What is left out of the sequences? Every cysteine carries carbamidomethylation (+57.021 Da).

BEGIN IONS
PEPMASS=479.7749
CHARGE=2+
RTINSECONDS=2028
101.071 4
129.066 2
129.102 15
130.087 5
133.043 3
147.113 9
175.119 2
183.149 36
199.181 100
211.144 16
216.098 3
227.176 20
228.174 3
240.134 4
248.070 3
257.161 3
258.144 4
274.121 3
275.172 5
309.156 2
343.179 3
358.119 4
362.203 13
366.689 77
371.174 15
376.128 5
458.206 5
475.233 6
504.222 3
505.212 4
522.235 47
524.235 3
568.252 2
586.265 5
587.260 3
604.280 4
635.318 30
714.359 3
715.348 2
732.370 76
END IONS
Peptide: LLPLCSQK
Certainty: 0.99
Chemical formula: C42H75N11O12S; Calculated mass: 957.5317 Da; Explained intensity: 94%; Bond coverage: 6 of 7; Order taken from the database: none
Interpreted peaks: 101.07 -> Q immonium, 129.10 -> y1-H2O+, 130.09 -> y1-NH3+, 133.04 -> C(cam) immonium, 147.11 -> y1+, 183.15 -> int(LP-CO), 199.18 -> a2+, 211.14 -> int(LP), 216.10 -> int(SQ), 227.18 -> b2+, 248.07 -> int(CS), 257.16 -> y2-H2O+, 258.14 -> y2-NH3+, 274.12 -> int(LC), 275.17 -> y2+, 309.16 -> y5-H2O++, 358.12 -> int(CSQ-H2O), 362.20 -> y3+, 366.69 -> y6++, 371.17 -> int(PLC), 376.13 -> int(CSQ), 458.21 -> int(PLCS), 504.22 -> y4-H2O+, 505.21 -> y4-NH3+, 522.24 -> y4+, 586.27 -> int(PLCSQ), 635.32 -> y5+, 714.36 -> y6-H2O+, 715.35 -> y6-NH3+, 732.37 -> y6+

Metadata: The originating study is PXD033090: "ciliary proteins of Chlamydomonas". The sample material stems from Chlamydomonas reinhardtii. The protein sample was treated with trypsin for digestion. Mass spectrometer: Q Exactive HF. Fragmentation method: HCD.